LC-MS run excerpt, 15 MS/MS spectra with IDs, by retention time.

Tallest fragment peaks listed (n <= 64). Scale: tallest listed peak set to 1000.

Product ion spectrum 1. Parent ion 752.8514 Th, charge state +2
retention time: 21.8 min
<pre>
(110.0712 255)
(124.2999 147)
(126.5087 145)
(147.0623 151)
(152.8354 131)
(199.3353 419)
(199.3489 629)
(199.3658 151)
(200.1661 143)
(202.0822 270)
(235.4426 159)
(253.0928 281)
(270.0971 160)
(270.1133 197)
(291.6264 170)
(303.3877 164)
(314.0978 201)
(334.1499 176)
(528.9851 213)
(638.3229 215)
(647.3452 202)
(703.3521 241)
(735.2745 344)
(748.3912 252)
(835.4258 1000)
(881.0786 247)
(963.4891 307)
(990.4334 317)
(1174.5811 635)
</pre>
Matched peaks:
y8: 835.4258
y11: 1174.5811
y9: 963.4891
b2: 202.0822
y7: 748.3912
y6: 647.3452
b3-NH3: 314.0978
Best match: SNEPNQSTNTSGIR 90%
Modifications: none
Theoretical neutral mass: 1503.6914 Da
Error: -2.1 ppm
Share of listed intensity explained: 36%
Bond coverage: 6 of 13

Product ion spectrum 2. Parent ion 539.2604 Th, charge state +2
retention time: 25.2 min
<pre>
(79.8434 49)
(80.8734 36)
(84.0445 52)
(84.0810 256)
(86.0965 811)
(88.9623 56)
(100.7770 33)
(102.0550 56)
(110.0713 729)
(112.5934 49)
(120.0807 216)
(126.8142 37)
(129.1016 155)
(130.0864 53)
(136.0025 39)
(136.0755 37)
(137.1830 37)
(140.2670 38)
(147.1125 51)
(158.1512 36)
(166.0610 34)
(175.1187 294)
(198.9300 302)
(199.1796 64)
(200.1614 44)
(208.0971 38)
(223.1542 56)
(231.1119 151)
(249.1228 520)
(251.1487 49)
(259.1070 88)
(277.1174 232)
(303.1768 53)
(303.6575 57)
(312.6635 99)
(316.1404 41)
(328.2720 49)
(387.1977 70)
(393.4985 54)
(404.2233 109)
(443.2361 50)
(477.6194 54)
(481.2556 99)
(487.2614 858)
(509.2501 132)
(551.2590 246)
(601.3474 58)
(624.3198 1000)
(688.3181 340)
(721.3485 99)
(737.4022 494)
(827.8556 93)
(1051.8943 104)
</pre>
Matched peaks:
y5-CH4SO: 624.3198
y4-CH4SO: 487.2614
L/I immonium: 86.0965
H immonium: 110.0713
a2: 249.1228
y6-CH4SO: 737.4022
y5: 688.3181
y1: 175.1187
y4: 551.2590
b2: 277.1174
F immonium: 120.0807
b4-H2O: 509.2501
y3: 404.2233
b2-H2O: 259.1070
y3-NH3: 387.1977
a1: 102.0550
internal-LH-CO: 223.1542
y2: 303.1768
E-H2O immonium: 84.0445
internal-LH: 251.1487
Best match: EFLHM(ox)TQR 99%
Modifications: oxidation on M5
Theoretical neutral mass: 1076.5073 Da
Error: -1.0 ppm
Share of listed intensity explained: 72%
Bond coverage: 6 of 7

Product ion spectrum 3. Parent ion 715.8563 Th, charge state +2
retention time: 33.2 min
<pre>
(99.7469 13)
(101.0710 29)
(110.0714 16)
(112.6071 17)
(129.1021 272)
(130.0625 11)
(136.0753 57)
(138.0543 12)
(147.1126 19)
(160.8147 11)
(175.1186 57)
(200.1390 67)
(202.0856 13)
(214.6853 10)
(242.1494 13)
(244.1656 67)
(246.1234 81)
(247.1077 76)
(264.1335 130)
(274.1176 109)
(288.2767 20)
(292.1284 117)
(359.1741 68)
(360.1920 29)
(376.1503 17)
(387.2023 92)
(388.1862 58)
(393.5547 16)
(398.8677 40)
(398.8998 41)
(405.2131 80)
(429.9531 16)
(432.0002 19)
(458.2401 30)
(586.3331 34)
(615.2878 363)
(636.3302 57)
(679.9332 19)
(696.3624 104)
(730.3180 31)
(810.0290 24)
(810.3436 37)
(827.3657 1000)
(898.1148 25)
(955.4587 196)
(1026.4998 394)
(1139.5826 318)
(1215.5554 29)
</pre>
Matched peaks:
y6: 827.3657
y8: 1026.4998
y4: 615.2878
y9: 1139.5826
y7: 955.4587
a2: 264.1335
b2: 292.1284
b2-H2O: 274.1176
b3-H2O: 387.2023
b3: 405.2131
internal-AK: 200.1390
b3-NH3: 388.1862
y1: 175.1186
Y immonium: 136.0753
y6-NH3: 810.3436
b5-H2O: 586.3331
y5: 730.3180
b4-H2O: 458.2401
a1: 101.0710
internal-PDY: 376.1503
Best match: QYLAKPDYYNR 99%
Modifications: none
Theoretical neutral mass: 1429.6990 Da
Error: -0.7 ppm
Share of listed intensity explained: 74%
Bond coverage: 7 of 10

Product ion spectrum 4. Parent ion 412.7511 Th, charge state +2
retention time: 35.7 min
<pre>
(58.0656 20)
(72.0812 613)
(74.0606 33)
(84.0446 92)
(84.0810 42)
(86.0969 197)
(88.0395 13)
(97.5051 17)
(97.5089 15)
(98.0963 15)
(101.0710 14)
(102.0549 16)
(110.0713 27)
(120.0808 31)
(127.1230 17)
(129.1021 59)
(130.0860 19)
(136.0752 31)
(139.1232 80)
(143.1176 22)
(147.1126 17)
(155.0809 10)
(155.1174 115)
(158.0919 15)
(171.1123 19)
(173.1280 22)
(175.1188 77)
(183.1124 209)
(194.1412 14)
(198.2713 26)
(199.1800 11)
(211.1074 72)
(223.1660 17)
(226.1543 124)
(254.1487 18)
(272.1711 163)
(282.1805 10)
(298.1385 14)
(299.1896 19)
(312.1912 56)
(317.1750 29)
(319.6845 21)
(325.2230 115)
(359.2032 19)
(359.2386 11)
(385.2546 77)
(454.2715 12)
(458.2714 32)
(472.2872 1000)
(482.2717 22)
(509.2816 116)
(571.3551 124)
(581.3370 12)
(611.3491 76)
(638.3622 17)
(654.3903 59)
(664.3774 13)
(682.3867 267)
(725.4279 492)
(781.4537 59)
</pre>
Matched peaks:
b2-H2O: 183.1124
L/I immonium: 86.0969
y2: 272.1711
y3: 385.2546
y1: 175.1188
a2: 173.1280
b3-H2O: 254.1487
y1-NH3: 158.0919
Best match: SLAPALPR 90%
Modifications: none
Theoretical neutral mass: 823.4916 Da
Error: -4.8 ppm
Share of listed intensity explained: 16%
Bond coverage: 3 of 7

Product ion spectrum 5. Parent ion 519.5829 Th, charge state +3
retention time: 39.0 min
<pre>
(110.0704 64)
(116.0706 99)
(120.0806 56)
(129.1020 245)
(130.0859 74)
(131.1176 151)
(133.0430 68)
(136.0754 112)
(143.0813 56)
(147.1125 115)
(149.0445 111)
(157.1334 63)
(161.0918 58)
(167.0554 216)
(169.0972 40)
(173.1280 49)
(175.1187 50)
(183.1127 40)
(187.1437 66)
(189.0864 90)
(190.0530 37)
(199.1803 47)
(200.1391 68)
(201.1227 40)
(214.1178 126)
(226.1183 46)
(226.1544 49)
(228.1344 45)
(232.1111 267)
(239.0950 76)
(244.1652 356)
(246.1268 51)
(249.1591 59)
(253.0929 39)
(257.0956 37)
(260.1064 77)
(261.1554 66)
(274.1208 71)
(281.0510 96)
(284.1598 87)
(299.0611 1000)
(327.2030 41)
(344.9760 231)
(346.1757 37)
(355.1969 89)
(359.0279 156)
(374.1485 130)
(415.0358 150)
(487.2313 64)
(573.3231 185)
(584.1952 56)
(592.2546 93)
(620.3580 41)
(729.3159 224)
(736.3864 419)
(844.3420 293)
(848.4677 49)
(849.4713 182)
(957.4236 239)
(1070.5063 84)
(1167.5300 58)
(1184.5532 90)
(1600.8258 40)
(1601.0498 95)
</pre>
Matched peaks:
y7: 844.3420
y1-H2O: 129.1020
y8: 957.4236
y6: 729.3159
internal-C(cam)VN: 374.1485
y1: 147.1125
y5: 592.2546
y10: 1184.5532
y9: 1070.5063
y1-NH3: 130.0859
b2: 274.1208
C(cam) immonium: 133.0430
y2: 261.1554
H immonium: 110.0704
b4: 487.2313
b10: 1167.5300
a2: 246.1268
internal-VNL: 327.2030
Best match: IC(cam)VNLIDHSDENK 99%
Modifications: carbamidomethylation on C2
Theoretical neutral mass: 1555.7301 Da
Error: -2.0 ppm
Share of listed intensity explained: 27%
Bond coverage: 10 of 12

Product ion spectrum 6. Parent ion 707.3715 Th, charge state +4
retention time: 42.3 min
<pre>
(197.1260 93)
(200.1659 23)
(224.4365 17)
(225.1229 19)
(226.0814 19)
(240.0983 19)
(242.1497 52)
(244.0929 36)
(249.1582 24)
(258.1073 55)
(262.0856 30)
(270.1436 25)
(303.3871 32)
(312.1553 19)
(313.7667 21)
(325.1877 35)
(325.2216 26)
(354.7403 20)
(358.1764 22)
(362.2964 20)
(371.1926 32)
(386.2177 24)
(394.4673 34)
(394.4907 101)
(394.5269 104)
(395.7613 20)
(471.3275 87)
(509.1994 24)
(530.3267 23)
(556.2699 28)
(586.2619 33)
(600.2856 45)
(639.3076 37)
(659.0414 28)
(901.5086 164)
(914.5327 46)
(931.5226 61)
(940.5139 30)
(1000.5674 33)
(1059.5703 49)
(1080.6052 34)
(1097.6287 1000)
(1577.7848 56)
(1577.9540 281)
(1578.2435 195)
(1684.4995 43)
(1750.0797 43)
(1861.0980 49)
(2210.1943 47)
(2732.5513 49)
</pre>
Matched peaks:
y10: 1097.6287
y8: 901.5086
internal-PV: 197.1260
y4: 471.3275
internal-QE: 258.1073
b2: 242.1497
b6-H2O: 639.3076
internal-EN: 244.0929
internal-PVQ: 325.1877
y10-NH3: 1080.6052
internal-PVQNM(ox): 586.2619
y9: 1000.5674
b3: 371.1926
internal-NM(ox): 262.0856
b5: 556.2699
internal-PVK: 325.2216
internal-ATP: 270.1436
b2-NH3: 225.1229
internal-QE-H2O: 240.0983
internal-EN-H2O: 226.0814
Best match: IQENATPVQNM(ox)LSSTVPVNSTQPVKK 90%
Modifications: oxidation on M11
Theoretical neutral mass: 2825.4593 Da
Error: -0.9 ppm
Share of listed intensity explained: 54%
Bond coverage: 7 of 25

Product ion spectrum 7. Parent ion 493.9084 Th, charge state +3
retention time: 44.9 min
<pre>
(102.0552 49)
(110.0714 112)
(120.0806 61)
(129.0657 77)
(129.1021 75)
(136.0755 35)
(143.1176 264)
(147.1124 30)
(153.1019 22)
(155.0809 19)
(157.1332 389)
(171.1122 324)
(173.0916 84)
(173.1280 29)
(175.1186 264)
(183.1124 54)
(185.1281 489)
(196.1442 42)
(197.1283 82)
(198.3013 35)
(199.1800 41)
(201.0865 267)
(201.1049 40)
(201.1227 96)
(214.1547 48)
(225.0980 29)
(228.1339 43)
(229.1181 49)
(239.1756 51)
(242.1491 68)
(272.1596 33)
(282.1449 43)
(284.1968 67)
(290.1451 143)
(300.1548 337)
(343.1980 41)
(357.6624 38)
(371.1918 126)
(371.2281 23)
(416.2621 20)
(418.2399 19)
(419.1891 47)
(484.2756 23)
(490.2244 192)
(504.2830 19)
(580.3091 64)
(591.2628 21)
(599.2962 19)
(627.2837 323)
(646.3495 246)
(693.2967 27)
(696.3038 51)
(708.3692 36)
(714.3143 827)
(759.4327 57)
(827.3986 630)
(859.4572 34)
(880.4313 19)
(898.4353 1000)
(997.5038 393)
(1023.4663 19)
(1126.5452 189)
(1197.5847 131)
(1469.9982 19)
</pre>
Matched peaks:
y1: 175.1186
y2: 290.1451
b2: 242.1491
F immonium: 120.0806
a2: 214.1547
y5: 693.2967
y3: 418.2399
Best match: QIPMAFVC(cam)DKDR 90%
Modifications: carbamidomethylation on C8
Theoretical neutral mass: 1478.7010 Da
Error: +1.6 ppm
Share of listed intensity explained: 7%
Bond coverage: 5 of 11
Likely co-fragmented peptide: LAVAEVALSHAEDR/3 at m/z 494.26, with b2 185.1281, b3 284.1968, y3 419.1891, b5 484.2756, y4 490.2244, y5 627.2837, y6 714.3143, y7 827.3986, y8 898.4353, y9 997.5038, y10 1126.5452, y11 1197.5847

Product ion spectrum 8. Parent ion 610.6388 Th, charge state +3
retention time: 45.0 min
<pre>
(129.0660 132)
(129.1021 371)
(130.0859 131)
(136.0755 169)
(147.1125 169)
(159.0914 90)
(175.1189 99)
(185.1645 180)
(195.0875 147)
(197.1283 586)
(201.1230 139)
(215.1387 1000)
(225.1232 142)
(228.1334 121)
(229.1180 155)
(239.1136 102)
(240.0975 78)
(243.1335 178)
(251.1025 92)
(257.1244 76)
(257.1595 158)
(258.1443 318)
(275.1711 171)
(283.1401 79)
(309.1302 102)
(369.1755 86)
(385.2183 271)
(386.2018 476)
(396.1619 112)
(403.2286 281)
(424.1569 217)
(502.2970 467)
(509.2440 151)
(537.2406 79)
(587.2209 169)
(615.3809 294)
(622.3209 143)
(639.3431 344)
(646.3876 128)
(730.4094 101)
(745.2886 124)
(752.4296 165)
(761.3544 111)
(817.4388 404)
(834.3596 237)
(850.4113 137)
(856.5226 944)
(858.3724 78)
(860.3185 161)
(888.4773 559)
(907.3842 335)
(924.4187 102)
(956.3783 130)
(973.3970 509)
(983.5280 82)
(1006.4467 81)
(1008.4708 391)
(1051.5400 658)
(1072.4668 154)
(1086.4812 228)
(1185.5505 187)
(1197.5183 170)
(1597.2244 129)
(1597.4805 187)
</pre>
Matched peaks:
a2: 215.1387
y9: 1051.5400
y8: 888.4773
y3-NH3: 386.2018
y4: 502.2970
y7: 817.4388
y1-H2O: 129.1021
y2-NH3: 258.1443
y5: 615.3809
y3: 403.2286
y3-H2O: 385.2183
internal-DNGH: 424.1569
b2: 243.1335
y2: 275.1711
b11-H2O: 1197.5183
y1: 147.1125
Y immonium: 136.0755
y2-H2O: 257.1595
internal-GH: 195.0875
b2-H2O: 225.1232
y1-NH3: 130.0859
internal-VQ: 228.1334
b7-H2O: 761.3544
b8-H2O: 924.4187
internal-NGH: 309.1302
y6: 730.4094
internal-QQ: 257.1244
Best match: ELLDNGHYASDIVQQK 99%
Modifications: none
Theoretical neutral mass: 1828.8955 Da
Error: -0.5 ppm
Share of listed intensity explained: 51%
Bond coverage: 10 of 15
Likely co-fragmented peptide: DLKPANIAVNEDC(cam)ELK/3 at m/z 610.31, with b2 229.1180, b6 639.3431, b7 752.4296, y7 907.3842, y8 1006.4467

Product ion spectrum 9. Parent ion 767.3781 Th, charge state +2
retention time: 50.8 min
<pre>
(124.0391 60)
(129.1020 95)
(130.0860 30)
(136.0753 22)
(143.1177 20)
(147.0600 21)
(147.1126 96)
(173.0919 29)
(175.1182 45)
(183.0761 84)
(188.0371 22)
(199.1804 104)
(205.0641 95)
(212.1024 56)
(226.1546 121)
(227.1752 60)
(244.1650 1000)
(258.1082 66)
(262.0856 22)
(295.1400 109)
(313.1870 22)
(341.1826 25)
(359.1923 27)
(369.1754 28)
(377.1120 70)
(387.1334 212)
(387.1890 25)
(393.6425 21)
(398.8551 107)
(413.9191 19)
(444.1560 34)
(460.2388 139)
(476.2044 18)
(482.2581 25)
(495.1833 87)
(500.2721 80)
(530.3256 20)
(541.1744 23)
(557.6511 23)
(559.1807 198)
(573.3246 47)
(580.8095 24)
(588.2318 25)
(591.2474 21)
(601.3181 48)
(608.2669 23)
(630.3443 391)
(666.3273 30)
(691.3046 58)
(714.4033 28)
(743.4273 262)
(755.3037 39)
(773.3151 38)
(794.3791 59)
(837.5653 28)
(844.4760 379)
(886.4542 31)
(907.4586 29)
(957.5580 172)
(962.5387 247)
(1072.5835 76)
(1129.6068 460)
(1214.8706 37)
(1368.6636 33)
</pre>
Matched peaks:
y2: 244.1650
y11: 1129.6068
y6: 630.3443
y8: 844.4760
y7: 743.4273
b4-H2O: 387.1334
b6-H2O: 559.1807
y9: 957.5580
y4: 460.2388
y2-H2O: 226.1546
y1: 147.1126
y1-H2O: 129.1020
internal-GM(ox): 205.0641
b2-H2O: 183.0761
y10: 1072.5835
internal-GM(ox)GD: 377.1120
b3: 258.1082
y5: 573.3246
b8-H2O: 773.3151
b5-H2O: 444.1560
y1-NH3: 130.0860
a2: 173.0919
y3: 359.1923
y3-H2O: 341.1826
internal-GDLT: 387.1890
internal-GM(ox)G: 262.0856
Best match: EAGM(ox)GDLTLGITDPK 99%
Modifications: oxidation on M4
Theoretical neutral mass: 1532.7392 Da
Error: +1.6 ppm
Share of listed intensity explained: 71%
Bond coverage: 12 of 14

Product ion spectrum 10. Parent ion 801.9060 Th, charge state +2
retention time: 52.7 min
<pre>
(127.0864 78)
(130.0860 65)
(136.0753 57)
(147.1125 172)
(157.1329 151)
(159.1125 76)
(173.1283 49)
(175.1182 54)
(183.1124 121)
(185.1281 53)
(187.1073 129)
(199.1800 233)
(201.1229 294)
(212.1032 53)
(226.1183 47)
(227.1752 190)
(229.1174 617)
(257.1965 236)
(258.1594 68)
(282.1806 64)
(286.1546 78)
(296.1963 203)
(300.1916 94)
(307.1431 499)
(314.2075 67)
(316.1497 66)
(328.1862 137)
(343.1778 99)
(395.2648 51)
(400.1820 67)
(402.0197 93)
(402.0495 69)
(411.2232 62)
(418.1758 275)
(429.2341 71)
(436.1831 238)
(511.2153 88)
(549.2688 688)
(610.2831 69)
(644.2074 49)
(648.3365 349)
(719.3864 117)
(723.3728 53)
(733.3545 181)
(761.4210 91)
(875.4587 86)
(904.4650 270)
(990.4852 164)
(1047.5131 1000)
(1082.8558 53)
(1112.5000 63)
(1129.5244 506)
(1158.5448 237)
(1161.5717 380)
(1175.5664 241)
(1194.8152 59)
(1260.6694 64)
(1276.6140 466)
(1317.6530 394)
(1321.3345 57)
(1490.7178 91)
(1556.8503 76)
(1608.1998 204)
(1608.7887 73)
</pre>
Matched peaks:
y12: 1317.6530
y10: 1161.5717
y8: 904.4650
y6: 719.3864
b3: 343.1778
b2: 286.1546
a2: 258.1594
y1: 175.1182
Best match: VWGVEQGQC(cam)ASIIR 90%
Modifications: carbamidomethylation on C9
Theoretical neutral mass: 1601.7984 Da
Error: -0.6 ppm
Share of listed intensity explained: 13%
Bond coverage: 6 of 13
Likely co-fragmented peptide: IDVTQGDNLVLEC(cam)K/2 at m/z 802.40, with y1 147.1125, b2 229.1174, y2 307.1431, b3 328.1862, b4 429.2341, y3 436.1831, y4 549.2688, y5 648.3365, y6 761.4210, y7 875.4587, y8 990.4852, y9 1047.5131, y10 1175.5664, y11 1276.6140, y13 1490.7178

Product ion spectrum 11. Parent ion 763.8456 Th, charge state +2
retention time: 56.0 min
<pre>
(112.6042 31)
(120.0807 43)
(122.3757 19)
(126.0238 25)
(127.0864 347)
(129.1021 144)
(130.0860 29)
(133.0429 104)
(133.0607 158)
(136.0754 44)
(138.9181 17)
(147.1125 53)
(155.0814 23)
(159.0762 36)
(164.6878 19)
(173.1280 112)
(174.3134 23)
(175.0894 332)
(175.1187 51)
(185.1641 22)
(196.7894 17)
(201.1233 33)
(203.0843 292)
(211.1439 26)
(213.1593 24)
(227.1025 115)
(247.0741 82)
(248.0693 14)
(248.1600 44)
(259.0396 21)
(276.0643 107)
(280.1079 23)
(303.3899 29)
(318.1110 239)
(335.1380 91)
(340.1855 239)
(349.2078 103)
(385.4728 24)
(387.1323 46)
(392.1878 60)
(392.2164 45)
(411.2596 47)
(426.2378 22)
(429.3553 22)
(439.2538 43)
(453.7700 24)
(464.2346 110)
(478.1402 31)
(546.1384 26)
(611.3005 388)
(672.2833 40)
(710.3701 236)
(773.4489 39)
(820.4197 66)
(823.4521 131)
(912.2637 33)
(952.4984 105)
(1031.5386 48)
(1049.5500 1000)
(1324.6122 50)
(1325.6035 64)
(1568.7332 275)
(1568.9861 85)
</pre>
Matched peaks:
y9: 1049.5500
y5: 611.3005
a2: 175.0894
b2: 203.0843
internal-PEL: 340.1855
b3: 318.1110
y6: 710.3701
y1-H2O: 129.1021
y7: 823.4521
internal-PE: 227.1025
y4: 464.2346
internal-DC(cam): 276.0643
y8: 952.4984
C(cam) immonium: 133.0429
y3: 349.2078
internal-MD: 247.0741
y1: 147.1125
y11: 1324.6122
y9-H2O: 1031.5386
internal-C(cam)PE: 387.1323
y2: 248.1600
internal-PELV: 439.2538
F immonium: 120.0807
b4: 478.1402
y1-NH3: 130.0860
internal-LV: 213.1593
internal-LV-CO: 185.1641
internal-DC(cam)-CO: 248.0693
Best match: AMDC(cam)PELVFDTTK 99%
Modifications: carbamidomethylation on C4
Theoretical neutral mass: 1525.6793 Da
Error: -1.7 ppm
Share of listed intensity explained: 67%
Bond coverage: 11 of 12

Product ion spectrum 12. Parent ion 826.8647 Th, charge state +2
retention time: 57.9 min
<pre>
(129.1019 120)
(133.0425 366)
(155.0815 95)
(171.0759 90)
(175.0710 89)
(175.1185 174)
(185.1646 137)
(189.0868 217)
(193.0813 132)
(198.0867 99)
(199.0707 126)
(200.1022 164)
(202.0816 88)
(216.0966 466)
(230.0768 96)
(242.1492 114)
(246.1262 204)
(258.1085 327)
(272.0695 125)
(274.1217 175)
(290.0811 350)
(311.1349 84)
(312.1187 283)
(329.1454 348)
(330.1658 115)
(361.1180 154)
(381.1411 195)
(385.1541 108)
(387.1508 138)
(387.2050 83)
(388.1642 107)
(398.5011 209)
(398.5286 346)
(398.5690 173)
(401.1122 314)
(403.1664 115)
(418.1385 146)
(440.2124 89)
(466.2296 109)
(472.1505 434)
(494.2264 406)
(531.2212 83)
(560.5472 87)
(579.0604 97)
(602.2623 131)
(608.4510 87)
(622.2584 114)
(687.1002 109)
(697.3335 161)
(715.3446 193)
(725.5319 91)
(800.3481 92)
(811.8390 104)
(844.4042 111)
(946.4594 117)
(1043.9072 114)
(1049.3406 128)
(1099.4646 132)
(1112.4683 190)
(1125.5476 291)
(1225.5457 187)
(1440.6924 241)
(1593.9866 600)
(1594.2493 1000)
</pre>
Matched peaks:
b4-NH3: 472.1505
C(cam) immonium: 133.0425
b3: 329.1454
b3-NH3: 312.1187
b6: 715.3446
b2: 200.1022
b6-H2O: 697.3335
y2: 193.0813
b5: 602.2623
y2-H2O: 175.0710
b3-H2O: 311.1349
Best match: QAEC(cam)LLQEC(cam)LNTSS 90%
Modifications: carbamidomethylation on C4 and carbamidomethylation on C9
Theoretical neutral mass: 1651.7182 Da
Error: -2.0 ppm
Share of listed intensity explained: 20%
Bond coverage: 5 of 13

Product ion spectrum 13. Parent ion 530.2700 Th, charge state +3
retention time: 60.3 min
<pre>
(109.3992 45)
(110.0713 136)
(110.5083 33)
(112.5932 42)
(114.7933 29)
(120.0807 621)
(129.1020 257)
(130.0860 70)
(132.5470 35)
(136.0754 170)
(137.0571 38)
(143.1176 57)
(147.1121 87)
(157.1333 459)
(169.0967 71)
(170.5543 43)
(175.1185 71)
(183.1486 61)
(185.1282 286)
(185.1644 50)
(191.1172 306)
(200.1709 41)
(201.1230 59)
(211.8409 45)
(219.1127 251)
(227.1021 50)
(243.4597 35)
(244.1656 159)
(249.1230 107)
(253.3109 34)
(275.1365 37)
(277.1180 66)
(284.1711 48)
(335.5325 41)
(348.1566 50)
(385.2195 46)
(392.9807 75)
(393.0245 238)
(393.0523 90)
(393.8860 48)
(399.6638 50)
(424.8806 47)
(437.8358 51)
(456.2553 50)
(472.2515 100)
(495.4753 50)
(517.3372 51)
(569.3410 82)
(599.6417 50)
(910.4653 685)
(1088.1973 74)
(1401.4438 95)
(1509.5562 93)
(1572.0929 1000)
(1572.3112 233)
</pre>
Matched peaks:
y8: 910.4653
F immonium: 120.0807
a2: 157.1333
b2: 185.1282
y1-H2O: 129.1020
H immonium: 110.0713
y1: 147.1121
y5: 569.3410
y1-NH3: 130.0860
internal-AFE: 348.1566
y4: 456.2553
y2: 284.1711
y3: 385.2195
Best match: ALAFEFPEDLATHK 99%
Modifications: none
Theoretical neutral mass: 1587.7933 Da
Error: -3.2 ppm
Share of listed intensity explained: 40%
Bond coverage: 7 of 13

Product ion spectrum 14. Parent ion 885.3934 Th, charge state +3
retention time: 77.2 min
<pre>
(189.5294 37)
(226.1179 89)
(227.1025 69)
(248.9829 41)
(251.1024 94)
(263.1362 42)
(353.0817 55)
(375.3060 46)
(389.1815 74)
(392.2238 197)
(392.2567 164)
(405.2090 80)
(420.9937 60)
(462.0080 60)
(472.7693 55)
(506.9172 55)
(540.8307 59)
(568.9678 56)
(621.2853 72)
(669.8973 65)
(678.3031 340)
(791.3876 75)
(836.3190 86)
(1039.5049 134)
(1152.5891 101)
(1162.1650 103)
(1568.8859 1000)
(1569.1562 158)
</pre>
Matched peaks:
y7: 678.3031
y10: 1039.5049
y11: 1152.5891
a2: 251.1024
y4: 405.2090
y8: 791.3876
internal-PQY: 389.1815
y6: 621.2853
Best match: DYPESFC(cam)TNPQYLFTIGTDNSGK 90%
Modifications: carbamidomethylation on C7
Theoretical neutral mass: 2653.1642 Da
Error: -2.2 ppm
Share of listed intensity explained: 28%
Bond coverage: 6 of 22

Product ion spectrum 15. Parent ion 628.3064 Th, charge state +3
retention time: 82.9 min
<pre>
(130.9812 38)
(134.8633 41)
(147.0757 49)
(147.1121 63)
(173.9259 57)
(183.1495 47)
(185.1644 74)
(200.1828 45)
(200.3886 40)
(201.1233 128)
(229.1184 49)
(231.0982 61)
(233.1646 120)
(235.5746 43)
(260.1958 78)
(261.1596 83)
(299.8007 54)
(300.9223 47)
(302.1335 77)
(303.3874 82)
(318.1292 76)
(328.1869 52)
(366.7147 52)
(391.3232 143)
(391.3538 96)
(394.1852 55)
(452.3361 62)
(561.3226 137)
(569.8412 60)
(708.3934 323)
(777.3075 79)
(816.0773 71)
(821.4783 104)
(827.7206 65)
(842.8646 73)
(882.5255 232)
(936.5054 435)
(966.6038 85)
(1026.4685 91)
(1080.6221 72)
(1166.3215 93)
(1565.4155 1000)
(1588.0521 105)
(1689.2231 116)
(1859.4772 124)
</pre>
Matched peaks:
y8: 936.5054
y6: 708.3934
y5: 561.3226
y7: 821.4783
b8: 777.3075
y2: 260.1958
internal-TEA: 302.1335
y1: 147.1121
internal-VDL: 328.1869
Best match: MSDGDLTGAVDLFTEAIK 90%
Modifications: none
Theoretical neutral mass: 1881.9030 Da
Error: -3.0 ppm
Share of listed intensity explained: 27%
Bond coverage: 7 of 17

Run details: Species sampled: Schistosoma mansoni. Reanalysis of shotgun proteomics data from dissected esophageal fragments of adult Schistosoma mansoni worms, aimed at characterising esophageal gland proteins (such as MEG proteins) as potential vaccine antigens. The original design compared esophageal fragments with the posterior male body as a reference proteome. Sample conditions: material: esophageal fragment of adult worm; time: adult, 45 days after mouse infection. The enzyme used for digestion was trypsin. Spectra were acquired on Q Exactive HF.